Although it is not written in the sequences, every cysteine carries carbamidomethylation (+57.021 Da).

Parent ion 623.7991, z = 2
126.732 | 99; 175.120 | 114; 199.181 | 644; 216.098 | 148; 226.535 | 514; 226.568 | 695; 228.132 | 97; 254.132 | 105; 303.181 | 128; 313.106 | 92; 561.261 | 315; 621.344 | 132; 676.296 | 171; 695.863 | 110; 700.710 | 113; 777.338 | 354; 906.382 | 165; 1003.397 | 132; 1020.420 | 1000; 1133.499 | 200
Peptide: LLNETDEEQR (confidence 99%)
Mods: none; Molecular formula: C50H83N15O22; Theoretical neutral mass: 1245.5837 Da; Precursor error: -0.0 ppm; Matched intensity: 60%; Bonds covered: 8 of 9; From protein: Uncharacterized protein (Ferpe_1340, H9UD24); Location: 147-156; Species: Fervidobacterium pennivorans; Measured neutral mass: 1245.584 Da
Fragment assignments: [(175.120, "y1 +R"), (303.181, "y2 +Q"), (561.261, "y4 +EE"), (676.296, "y5 +D"), (777.338, "y6 +T"), (906.382, "y7 +E"), (1020.420, "y8 +N"), (1133.499, "y9 +L"), (1003.397, "y8-NH3"), (199.181, "a2")]

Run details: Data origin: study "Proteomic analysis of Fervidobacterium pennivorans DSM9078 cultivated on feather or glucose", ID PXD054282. Sample source (organism): Fervidobacterium pennivorans DSM 9078. Sample conditions: strain: DSM 9078; genome: CP003260. Proteolytic enzyme: trypsin. MS used: Orbitrap Exploris 480.